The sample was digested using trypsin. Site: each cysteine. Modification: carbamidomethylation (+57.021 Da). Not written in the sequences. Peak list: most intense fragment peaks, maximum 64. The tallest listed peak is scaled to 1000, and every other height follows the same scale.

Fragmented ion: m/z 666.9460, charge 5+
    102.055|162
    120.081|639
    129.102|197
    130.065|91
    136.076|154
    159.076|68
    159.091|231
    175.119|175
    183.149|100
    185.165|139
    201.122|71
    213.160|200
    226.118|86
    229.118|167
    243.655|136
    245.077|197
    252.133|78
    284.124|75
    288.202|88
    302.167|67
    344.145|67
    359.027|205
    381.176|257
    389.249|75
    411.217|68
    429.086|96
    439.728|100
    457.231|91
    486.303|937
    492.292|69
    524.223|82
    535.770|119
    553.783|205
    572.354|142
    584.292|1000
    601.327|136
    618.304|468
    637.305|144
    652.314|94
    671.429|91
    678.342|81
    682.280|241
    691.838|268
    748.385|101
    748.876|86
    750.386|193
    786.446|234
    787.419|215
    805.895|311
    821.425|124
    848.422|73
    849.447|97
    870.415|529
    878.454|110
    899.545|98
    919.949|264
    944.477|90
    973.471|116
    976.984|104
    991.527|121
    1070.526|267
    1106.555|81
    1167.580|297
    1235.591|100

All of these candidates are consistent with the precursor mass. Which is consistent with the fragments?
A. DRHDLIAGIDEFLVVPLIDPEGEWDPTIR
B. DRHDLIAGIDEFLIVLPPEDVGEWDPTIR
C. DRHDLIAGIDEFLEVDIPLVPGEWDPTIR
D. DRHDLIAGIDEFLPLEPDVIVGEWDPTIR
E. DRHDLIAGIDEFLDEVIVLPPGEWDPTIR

It's E: DRHDLIAGIDEFLDEVIVLPPGEWDPTIR. Ion matches (b and y): 22 for A, 22 for B, 25 for C, 23 for D and 28 for E.

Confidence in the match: 99%
Peak identities: 175.119 -> y1 | 288.202 -> y2 | 389.249 -> y3 | 486.303 -> y4 | 243.655 -> y4++ | 601.327 -> y5 | 973.471 -> y8 | 1070.526 -> y9 | 535.770 -> y9++ | 1167.580 -> y10 | 584.292 -> y10++ | 524.223 -> b4 | 637.305 -> b5 | 750.386 -> b6 | 821.425 -> b7 | 411.217 -> b7++ | 878.454 -> b8 | 439.728 -> b8++ | 991.527 -> b9 | 1106.555 -> b10 | 553.783 -> b10++ | 1235.591 -> b11 | 618.304 -> b11++ | 691.838 -> b12++ | 748.385 -> b13++ | 805.895 -> b14++ | 870.415 -> b15++ | 919.949 -> b16++ | 185.165 -> int VI-CO | 201.122 -> int DL-CO | 213.160 -> int VI | 229.118 -> int DL | 245.077 -> int DE | 252.133 -> int PPG | 284.124 -> int PGE | 344.145 -> int DEV | 381.176 -> int PPGE | 457.231 -> int LDEV | 682.280 -> int PPGEWD | 102.055 -> imm(E) | 120.081 -> imm(F) | 159.091 -> imm(W)